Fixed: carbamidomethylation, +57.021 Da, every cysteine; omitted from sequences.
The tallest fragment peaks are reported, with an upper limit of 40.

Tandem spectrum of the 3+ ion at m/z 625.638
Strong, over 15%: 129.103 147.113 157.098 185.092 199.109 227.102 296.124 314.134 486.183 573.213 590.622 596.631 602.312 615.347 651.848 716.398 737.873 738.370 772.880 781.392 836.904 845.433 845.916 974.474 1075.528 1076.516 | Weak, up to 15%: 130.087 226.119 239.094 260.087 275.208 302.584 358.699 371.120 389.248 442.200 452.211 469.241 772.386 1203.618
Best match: SPESGDVKTEETPENKK 99%
Mods: none
Formula: C77H127N21O33
Calculated monoisotopic mass: 1873.8905 Da
Share of listed intensity explained: 87%
Source protein: Uncharacterized protein (GEV33_007306, A0A8J6HB07)
Protein positions: 201-217
Protein's organism: Tenebrio molitor
Observed mass: 1873.892 Da
Residues the ladder does not order: S1-P2, G5-D6, P13-E14
Labelled peaks: 147.113 (y1), 275.208 (y2), 389.248 (y3), 615.347 (y5), 716.398 (y6), 358.699 (y6^2), 845.433 (y7), 974.474 (y8), 1075.528 (y9), 1203.618 (y10), 602.312 (y10^2), 651.848 (y11^2), 737.873 (y13^2), 781.392 (y14^2), 845.916 (y15^2), 185.092 (b2), 314.134 (b3), 573.213 (b6), 129.103 (y1-H2O), 130.087 (y1-NH3), 772.386 (y14-H2O^2), 772.880 (y14-NH3^2), 836.904 (y15-H2O^2), 296.124 (b3-H2O), 157.098 (a2), 199.109 (internal TP), 227.102 (internal PE), 260.087 (internal SGD), 469.241 (internal PENK), 486.183 (internal PESGD), 738.370 (y13^2 M+1)

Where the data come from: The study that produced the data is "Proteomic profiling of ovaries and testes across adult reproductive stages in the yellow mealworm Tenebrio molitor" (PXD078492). organism=Tenebrio molitor. Experimental condition: material: ovary; time: 1 days post-eclosion. Proteolysis was carried out with trypsin. Spectra from Q Exactive HF, fragmentation method HCD.